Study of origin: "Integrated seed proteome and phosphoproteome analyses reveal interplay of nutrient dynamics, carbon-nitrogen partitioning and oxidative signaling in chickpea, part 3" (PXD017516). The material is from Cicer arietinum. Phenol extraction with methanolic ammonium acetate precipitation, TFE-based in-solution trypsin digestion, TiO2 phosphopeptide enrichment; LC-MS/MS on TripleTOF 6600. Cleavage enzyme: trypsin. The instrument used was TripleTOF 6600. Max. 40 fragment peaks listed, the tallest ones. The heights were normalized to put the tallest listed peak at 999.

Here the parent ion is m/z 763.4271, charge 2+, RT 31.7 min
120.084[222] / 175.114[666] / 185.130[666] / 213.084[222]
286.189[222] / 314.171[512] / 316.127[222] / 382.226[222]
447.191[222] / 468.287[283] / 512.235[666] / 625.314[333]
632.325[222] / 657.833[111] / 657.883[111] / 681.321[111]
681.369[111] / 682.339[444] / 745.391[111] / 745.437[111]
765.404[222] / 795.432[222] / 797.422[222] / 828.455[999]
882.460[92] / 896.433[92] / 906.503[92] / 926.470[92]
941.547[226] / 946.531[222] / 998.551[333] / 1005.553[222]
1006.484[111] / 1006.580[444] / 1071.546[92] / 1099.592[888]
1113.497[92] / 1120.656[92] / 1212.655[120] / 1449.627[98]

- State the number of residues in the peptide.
  Length: 15 residues.

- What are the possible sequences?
  IAELTGLPVDEAIGK
Assignment confidence: very strong, 99%

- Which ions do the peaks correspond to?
  185.130 b2 | 314.171 b3 | 512.235 internal-PVDEA | 632.325 y6 | 828.455 y8 | 941.547 y9 | 998.551 y10 | 1099.592 y11

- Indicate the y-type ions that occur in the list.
  y6, y8, y9, y10 and y11.

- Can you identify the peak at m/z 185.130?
  The peak at m/z 185.130 is assigned to b2, which represents the first 2 residues (IA), charge 1+.